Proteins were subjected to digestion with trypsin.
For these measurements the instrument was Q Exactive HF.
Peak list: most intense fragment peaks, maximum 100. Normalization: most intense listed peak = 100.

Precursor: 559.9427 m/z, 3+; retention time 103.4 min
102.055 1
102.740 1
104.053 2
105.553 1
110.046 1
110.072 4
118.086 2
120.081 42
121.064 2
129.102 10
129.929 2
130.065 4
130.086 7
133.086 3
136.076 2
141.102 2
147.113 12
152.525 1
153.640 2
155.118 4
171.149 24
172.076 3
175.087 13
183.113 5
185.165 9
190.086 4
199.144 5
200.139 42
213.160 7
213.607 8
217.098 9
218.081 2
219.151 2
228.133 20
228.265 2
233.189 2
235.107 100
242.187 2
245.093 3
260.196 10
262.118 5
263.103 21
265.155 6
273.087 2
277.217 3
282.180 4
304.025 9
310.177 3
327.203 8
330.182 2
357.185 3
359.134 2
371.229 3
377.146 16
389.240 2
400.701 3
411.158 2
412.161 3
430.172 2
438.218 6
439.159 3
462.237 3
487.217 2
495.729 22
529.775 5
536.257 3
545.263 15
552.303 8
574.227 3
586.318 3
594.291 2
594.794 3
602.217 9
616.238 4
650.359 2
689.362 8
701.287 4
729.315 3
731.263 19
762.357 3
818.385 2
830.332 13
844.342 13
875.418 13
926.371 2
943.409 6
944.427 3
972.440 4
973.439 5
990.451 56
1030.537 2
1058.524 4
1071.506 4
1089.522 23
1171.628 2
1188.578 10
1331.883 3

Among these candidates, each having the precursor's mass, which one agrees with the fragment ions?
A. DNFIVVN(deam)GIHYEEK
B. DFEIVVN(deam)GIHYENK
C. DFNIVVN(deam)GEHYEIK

It's C: DFNIVVN(deam)GEHYEIK. A count of matched b and y ions gives 10 for A, 4 for B and 15 for C.

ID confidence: high, 99%
Peak identities: 147.113 = y1, 260.196 = y2, 389.240 = y3, 552.303 = y4, 689.362 = y5, 875.418 = y7, 438.218 = y7++, 990.451 = y8, 495.729 = y8++, 1089.522 = y9, 545.263 = y9++, 1188.578 = y10, 594.794 = y10++, 263.103 = b2, 377.146 = b3, 129.102 = y1-H2O, 130.086 = y1-NH3, 242.187 = y2-H2O, 371.229 = y3-H2O, 400.701 = y6-H2O++, 487.217 = y8-NH3++, 1071.506 = y9-H2O, 536.257 = y9-H2O++, 245.093 = b2-H2O, 359.134 = b3-H2O, 972.440 = b9-NH3, 235.107 = a2, 171.149 = int(VV-CO), 185.165 = int(IV-CO), 199.144 = int(VV), 200.139 = int(NI-CO), 213.160 = int(IV), 228.133 = int(NI), 262.118 = int(FN), 327.203 = int(NIV), 412.161 = int(EHY-H2O), 430.172 = int(EHY), 439.159 = int(N(deam)GEH), 102.055 = imm. E, 110.072 = imm. H, 120.081 = imm. F, 136.076 = imm. Y